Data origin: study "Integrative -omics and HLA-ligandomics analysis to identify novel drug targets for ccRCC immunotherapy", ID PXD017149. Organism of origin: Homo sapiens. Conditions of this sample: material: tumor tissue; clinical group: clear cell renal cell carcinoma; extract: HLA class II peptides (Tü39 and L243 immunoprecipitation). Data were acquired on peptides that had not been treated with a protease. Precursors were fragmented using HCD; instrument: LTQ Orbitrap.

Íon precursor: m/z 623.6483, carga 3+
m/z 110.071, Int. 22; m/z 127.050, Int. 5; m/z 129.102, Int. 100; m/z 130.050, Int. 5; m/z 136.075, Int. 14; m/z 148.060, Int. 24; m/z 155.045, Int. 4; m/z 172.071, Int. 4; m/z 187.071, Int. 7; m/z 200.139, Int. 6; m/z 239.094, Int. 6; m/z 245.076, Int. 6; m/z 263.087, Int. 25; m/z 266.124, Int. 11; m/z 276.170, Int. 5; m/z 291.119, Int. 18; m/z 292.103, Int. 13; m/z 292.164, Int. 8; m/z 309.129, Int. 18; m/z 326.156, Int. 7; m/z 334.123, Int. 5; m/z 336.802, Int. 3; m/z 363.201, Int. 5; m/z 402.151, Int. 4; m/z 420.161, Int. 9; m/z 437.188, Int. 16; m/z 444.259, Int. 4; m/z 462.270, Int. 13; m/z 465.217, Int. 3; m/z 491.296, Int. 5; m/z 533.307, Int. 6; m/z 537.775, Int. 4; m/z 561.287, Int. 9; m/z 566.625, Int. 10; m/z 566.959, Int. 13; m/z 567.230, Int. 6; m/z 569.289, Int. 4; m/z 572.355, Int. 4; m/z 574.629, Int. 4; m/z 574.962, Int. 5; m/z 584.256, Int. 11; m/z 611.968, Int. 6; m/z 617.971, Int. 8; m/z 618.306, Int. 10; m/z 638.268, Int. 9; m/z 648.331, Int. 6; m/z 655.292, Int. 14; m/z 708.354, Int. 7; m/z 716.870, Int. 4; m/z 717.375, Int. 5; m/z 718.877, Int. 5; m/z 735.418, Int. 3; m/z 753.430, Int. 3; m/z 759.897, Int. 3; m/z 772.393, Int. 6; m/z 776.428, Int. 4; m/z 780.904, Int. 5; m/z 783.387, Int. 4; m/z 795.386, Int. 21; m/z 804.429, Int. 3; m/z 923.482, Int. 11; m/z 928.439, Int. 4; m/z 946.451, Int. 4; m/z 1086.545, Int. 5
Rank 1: GNHQFAKYKSFKVADE
Estimated probability: 0.99
Modifications: none
Elemental formula: C85H125N23O25
Bond coverage: 14 of 15
Protein match: Ficolin-1 (FCN1, O00602)
Protein positions: 213-228
Neutral mass: 1867.923 Da
Order not fixed by the main ion series: G1-N2
Annotated peaks: 110.071 [imm(H)] | 130.050 [y1-H2O] | 136.075 [imm(Y)] | 148.060 [y1] | 155.045 [b2-NH3] | 172.071 [b2] | 187.071 [internal AD] | 200.139 [internal AK] | 245.076 [y2-H2O] | 263.087 [y2] | 266.124 [internal HQ] | 276.170 [internal FK] | 291.119 [b3-H2O] | 292.103 [b3-NH3] | 292.164 [internal KY] | 309.129 [b3] | 334.123 [y3] | 363.201 [internal AKY] | 420.161 [b4-NH3] | 437.188 [b4] | 462.270 [internal SFKV] | 465.217 [b8-NH3 2+] | 491.296 [internal AKYK] | 537.775 [b9 2+] | 561.287 [y5] | 566.625 [y14 3+] | 566.959 [y14 3+ isotope] | 567.230 [b5-NH3] | 584.256 [b5] | 617.971 [p-NH3 3+] | 618.306 [p-NH3 3+ isotope] | 638.268 [b6-NH3] | 655.292 [b6] | 708.354 [y6] | 716.870 [y12 2+] | 717.375 [y12 2+ isotope] | 718.877 [b12 2+] | 759.897 [b13-NH3 2+] | 772.393 [y13-NH3 2+] | 780.904 [y13 2+] | 783.387 [b7] | 795.386 [y7] | 923.482 [y8] | 928.439 [b8-H2O] | 946.451 [b8] | 1086.545 [y9]